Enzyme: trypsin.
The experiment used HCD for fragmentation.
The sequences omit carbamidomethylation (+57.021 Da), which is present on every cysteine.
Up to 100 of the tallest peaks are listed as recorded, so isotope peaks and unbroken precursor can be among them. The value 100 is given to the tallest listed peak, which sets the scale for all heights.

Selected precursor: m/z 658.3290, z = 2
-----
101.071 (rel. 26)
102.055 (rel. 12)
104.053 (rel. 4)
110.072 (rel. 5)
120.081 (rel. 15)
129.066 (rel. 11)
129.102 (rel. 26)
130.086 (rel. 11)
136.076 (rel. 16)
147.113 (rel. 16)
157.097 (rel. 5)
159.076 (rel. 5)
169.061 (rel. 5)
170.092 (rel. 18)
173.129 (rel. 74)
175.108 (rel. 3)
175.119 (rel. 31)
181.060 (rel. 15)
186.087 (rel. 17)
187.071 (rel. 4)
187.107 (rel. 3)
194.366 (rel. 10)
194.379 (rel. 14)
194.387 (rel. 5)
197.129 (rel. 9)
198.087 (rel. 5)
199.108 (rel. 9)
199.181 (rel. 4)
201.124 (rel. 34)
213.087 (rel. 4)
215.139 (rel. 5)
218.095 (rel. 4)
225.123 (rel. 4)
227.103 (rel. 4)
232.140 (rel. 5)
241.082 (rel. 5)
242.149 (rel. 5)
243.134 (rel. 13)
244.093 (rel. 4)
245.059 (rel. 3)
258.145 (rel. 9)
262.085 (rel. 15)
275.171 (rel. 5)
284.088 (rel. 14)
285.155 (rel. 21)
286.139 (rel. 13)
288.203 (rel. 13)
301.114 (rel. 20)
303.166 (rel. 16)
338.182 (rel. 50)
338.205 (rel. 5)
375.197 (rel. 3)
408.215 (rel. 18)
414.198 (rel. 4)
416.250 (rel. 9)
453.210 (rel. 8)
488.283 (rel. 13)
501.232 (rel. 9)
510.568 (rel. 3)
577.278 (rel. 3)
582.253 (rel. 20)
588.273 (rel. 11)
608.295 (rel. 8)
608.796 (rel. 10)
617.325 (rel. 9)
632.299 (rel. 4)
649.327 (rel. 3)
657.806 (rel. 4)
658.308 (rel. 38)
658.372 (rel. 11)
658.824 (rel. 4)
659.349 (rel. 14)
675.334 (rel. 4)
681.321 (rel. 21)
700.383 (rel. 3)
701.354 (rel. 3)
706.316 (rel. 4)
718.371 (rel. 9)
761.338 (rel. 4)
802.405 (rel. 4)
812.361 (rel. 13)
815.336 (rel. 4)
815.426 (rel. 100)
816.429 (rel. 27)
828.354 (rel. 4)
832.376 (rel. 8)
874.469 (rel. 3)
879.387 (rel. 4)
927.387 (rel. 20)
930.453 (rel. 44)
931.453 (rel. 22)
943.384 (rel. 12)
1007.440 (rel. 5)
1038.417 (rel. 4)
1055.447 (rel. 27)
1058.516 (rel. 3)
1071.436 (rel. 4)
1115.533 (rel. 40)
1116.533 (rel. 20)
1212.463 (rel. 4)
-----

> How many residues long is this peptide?
12 residues long.

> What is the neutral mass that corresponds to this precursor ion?
Computed: 1314.643 Da. Method: (m/z − 1.00728) × 2.

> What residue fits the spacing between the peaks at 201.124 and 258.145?
A residue mass of 57.021, that of glycine (G), matches the observed gap of 57.021.

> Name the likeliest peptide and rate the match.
{"SLGQN(deam)PTEAELR": 0.99}

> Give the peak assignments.
101.071	immonium Q
102.055	immonium E
173.129	a2
175.119	y1
201.124	b2
258.145	b3
288.203	y2
301.114	internal GQN(deam)
408.215	y7^2
414.198	internal LGQN(deam)
488.283	y4
501.232	b5
617.325	y5
649.327	precursor-18^2
681.321	b7-18
718.371	y6
815.426	y7
816.429	y7 13C
930.453	y8
931.453	y8 13C
1058.516	y9
1115.533	y10
1116.533	y10 13C

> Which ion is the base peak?
Assignment for m/z 815.426: y7, i.e. the last 7 residues (PTEAELR), charge 1+.

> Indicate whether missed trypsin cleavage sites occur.
It has none.